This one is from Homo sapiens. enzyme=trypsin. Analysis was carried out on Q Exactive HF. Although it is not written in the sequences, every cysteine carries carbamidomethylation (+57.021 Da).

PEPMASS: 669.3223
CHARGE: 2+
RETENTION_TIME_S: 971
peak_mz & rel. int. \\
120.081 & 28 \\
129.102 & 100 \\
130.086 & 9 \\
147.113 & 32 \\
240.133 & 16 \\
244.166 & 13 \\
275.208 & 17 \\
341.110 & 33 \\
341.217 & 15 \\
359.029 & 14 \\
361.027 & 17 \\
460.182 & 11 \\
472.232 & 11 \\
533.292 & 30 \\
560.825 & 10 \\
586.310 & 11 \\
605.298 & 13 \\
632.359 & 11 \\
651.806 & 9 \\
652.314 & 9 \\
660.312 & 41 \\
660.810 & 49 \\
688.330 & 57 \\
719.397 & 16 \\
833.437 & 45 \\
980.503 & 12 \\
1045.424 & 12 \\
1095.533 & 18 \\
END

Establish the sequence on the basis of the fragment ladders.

Neutral mass 1336.630 Da (precursor m/z 669.3223, 2+).

Here is the y series, read from the C-terminus and starting from water plus a proton (19.018):
y1 147.113: +128.095 = K
y2 275.208: +128.095 = K
y4 533.292: +258.084 = maybe E + E
y5 632.359: +99.067 = V
y6 719.397: +87.038 = S
y7 833.437: +114.040 = N
y8 980.503: +147.066 = F
y9 1095.533: +115.030 = D
Step from the final y ion to the whole peptide (MH+): 242.10 = a gap (could be N + Q, in either order)

Result: [242.10]DFNSV[258.084]KK, incomplete where a mass is shown.

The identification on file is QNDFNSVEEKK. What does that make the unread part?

242.10 = QN (calculated 242.102)
258.084 = EE (calculated 258.085)
Whole peptide: calculated 1336.626 Da, measured 1336.630.

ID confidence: 99%
Matched peaks: y1-H2O at 129.102 | p-NH3 2+ at 660.810 | y7 at 833.437 | p-H2O 2+ at 660.312 | b3-NH3 at 341.110 | y1 at 147.113 | y4 at 533.292 | immonium F at 120.081 | y9 at 1095.533 | y2 at 275.208 | y6 at 719.397 | y10 2+ at 605.298 | b9-H2O at 1045.424 | y8 at 980.503 | y5 at 632.359 | y1-NH3 at 130.086